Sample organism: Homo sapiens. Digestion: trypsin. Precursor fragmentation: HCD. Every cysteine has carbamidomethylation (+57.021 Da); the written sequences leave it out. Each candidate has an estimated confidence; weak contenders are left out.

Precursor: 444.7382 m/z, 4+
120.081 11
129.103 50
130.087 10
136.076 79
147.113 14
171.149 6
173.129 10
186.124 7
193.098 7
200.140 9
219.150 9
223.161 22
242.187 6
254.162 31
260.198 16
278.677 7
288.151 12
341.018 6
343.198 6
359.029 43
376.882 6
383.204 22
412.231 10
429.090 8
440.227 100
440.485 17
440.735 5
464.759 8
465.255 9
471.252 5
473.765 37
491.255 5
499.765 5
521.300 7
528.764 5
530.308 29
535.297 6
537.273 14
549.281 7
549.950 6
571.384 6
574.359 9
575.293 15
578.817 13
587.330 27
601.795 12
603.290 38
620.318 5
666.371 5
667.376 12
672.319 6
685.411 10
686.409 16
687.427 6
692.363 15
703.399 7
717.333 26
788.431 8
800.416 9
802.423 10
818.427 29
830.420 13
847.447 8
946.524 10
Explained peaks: 147.11 [y1 +K], 260.20 [y2 +L], 223.16 [y4(2+) +GK], 574.36 [y5 +E], 703.40 [y6 +E], 818.43 [y7 +D], 946.52 [y8 +K], 473.77 [y8(2+)], 530.31 [y9(2+) +L], 587.33 [y10(2+) +N], 465.26 [y12(3+) +GY], 254.16 [b2 +RP], 383.20 [b3 +E], 440.23 [b4 +G], 603.29 [b5 +Y], 717.33 [b6 +N], 830.42 [b7 +L], 537.27 [b9(2+) +KD], 601.80 [b10(2+) +E], 129.10 [y1-H2O], 130.09 [y1-NH3], 242.19 [y2-H2O], 278.68 [y5-H2O(2+)], 343.20 [y6-H2O(2+)], 800.42 [y7-H2O], 464.76 [y8-H2O(2+)], 521.30 [y9-H2O(2+)], 578.82 [y10-NH3(2+)], 528.76 [b9-NH3(2+)], 412.23 [a4], 575.29 [a5], 802.42 [a7], 440.49 [prec-NH3(4+)], 186.12 [internal GK], 136.08 [imm. Y], 440.74 [prec-NH3(4+) isotope]
Peptide call: RPEGYNLKDEEGKLK
Posterior probability: 0.99
Modified residues: none
From protein: Serine/threonine-protein phosphatase 2A 55 kDa regulatory subunit B gamma isoform (PPP2R2C, Q9Y2T4)
Organism: Homo sapiens
Residues the ladder does not order: R1-P2, G12-K13